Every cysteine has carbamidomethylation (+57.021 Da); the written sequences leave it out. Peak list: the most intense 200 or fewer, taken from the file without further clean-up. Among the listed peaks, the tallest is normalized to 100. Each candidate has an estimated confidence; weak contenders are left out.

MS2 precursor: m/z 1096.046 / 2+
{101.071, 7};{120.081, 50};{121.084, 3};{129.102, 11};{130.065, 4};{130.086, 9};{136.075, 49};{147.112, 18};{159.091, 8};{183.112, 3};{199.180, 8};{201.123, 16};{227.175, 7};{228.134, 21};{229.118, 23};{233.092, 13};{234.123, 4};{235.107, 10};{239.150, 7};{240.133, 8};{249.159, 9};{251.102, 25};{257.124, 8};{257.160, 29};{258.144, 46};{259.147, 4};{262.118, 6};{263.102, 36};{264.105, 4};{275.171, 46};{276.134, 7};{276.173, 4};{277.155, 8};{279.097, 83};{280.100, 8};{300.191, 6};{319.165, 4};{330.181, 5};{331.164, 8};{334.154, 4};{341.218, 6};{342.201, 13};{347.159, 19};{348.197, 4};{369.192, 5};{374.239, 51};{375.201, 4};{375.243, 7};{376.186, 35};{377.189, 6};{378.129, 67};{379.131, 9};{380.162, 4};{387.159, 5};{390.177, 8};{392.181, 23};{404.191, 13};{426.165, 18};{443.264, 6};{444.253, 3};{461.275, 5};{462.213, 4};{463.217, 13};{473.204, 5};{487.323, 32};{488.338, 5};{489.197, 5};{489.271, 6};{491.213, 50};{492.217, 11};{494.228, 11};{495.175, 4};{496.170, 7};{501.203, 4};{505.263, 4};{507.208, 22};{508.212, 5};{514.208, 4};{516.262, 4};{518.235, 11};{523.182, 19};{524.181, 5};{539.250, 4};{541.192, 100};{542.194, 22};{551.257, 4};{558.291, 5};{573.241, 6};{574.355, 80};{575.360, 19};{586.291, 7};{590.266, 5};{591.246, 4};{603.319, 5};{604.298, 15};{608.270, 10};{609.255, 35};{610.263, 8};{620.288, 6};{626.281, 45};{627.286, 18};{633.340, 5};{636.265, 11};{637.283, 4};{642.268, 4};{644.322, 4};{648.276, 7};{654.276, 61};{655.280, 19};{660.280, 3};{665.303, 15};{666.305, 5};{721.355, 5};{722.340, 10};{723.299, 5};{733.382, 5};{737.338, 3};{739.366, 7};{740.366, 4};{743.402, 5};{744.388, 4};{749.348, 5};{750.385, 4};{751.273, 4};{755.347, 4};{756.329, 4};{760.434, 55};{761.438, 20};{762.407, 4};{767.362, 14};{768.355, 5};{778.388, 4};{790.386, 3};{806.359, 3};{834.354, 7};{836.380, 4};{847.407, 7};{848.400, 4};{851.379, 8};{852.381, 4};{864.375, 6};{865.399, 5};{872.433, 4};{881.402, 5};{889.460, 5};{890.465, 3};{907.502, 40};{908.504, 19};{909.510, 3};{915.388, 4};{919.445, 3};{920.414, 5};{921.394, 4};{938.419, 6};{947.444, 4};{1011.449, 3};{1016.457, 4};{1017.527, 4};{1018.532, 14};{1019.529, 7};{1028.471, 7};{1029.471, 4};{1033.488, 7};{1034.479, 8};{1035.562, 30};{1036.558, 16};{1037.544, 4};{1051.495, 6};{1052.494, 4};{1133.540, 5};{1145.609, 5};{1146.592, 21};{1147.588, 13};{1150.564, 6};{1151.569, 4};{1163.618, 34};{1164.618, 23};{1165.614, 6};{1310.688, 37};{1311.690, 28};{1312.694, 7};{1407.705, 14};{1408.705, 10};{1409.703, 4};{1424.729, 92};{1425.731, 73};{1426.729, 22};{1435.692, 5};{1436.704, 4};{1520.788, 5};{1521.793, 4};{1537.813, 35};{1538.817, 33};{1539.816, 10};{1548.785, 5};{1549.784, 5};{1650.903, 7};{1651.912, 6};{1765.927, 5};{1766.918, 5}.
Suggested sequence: YDFDLINFQQFWSLVQK
Match confidence: 99%
Close rivals: nothing close
Modifications: none; Molecular formula: C106H147N23O28; Matched intensity: 78%; Bonds covered: 15 of 16; Observed mass: 2190.077 Da; Residues the ladder does not order: Y1-D2
Assignments: 147.112 = y1+, 275.171 = y2+, 374.239 = y3+, 487.323 = y4+, 574.355 = y5+, 760.434 = y6+, 907.502 = y7+, 1035.562 = y8+, 1163.618 = y9+, 1310.688 = y10+, 1424.729 = y11+, 1537.813 = y12+, 1650.903 = y13+, 1765.927 = y14+, 279.097 = b2+, 426.165 = b3+, 541.192 = b4+, 654.276 = b5+, 767.362 = b6+, 881.402 = b7+, 1028.471 = b8+, 129.102 = y1-H2O+, 130.086 = y1-NH3+, 257.160 = y2-H2O+, 258.144 = y2-NH3+, 743.402 = y6-NH3+, 1018.532 = y8-NH3+, 1145.609 = y9-H2O+, 1146.592 = y9-NH3+, 1407.705 = y11-NH3+, 1520.788 = y12-NH3+, 523.182 = b4-H2O+, 636.265 = b5-H2O+, 749.348 = b6-H2O+, 864.375 = b7-NH3+, 1011.449 = b8-NH3+, 251.102 = a2+, 626.281 = a5+, 739.366 = a6+, 183.112 = int(SL-H2O), 199.180 = int(LI-CO), 201.123 = int(SL), 227.175 = int(LI), 228.134 = int(IN), 229.118 = int(DL), 234.123 = int(NF-CO), 235.107 = int(DF-CO), 257.124 = int(QQ), 262.118 = int(NF), 263.102 = int(DF), 276.134 = int(FQ), 300.191 = int(SLV), 334.154 = int(FW), 341.218 = int(LIN), 342.201 = int(DLI), 375.201 = int(INF), 376.186 = int(FDL), 378.129 = int(DFD), 390.177 = int(NFQ), 404.191 = int(FQQ), 462.213 = int(QFW), 489.271 = int(FDLI), 491.213 = int(DFDL), 518.235 = int(NFQQ), 551.257 = int(FQQF), 101.071 = immonium Q, 120.081 = immonium F, 136.075 = immonium Y, 159.091 = immonium W, 121.084 = immonium F isotope, 259.147 = y2-NH3+ isotope, 264.105 = int(DF) isotope, 276.173 = y2+ isotope, 280.100 = b2+ isotope, 375.243 = y3+ isotope, 377.189 = int(FDL) isotope, 379.131 = int(DFD) isotope, 492.217 = int(DFDL) isotope, 524.181 = b4-H2O+ isotope, 542.194 = b4+ isotope, 575.360 = y5+ isotope, 627.286 = a5+ isotope, 655.280 = b5+ isotope, 740.366 = a6+ isotope, 761.438 = y6+ isotope, 908.504 = y7+ isotope, 909.510 = y7+ 2nd isotope, 1019.529 = y8-NH3+ isotope, 1029.471 = b8+ isotope, 1036.558 = y8+ isotope, 1147.588 = y9-NH3+ isotope, 1164.618 = y9+ isotope, 1165.614 = y9+ 2nd isotope, 1311.690 = y10+ isotope, 1312.694 = y10+ 2nd isotope, 1408.705 = y11-NH3+ isotope, 1409.703 = y11-NH3+ 2nd isotope, 1425.731 = y11+ isotope, 1426.729 = y11+ 2nd isotope, 1521.793 = y12-NH3+ isotope, 1538.817 = y12+ isotope, 1539.816 = y12+ 2nd isotope, 1651.912 = y13+ isotope, 1766.918 = y14+ isotope

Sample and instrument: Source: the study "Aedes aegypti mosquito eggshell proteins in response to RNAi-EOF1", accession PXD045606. Sample organism: Aedes aegypti aegypti. Proteins were digested with trypsin. Spectra were acquired on Q Exactive Plus.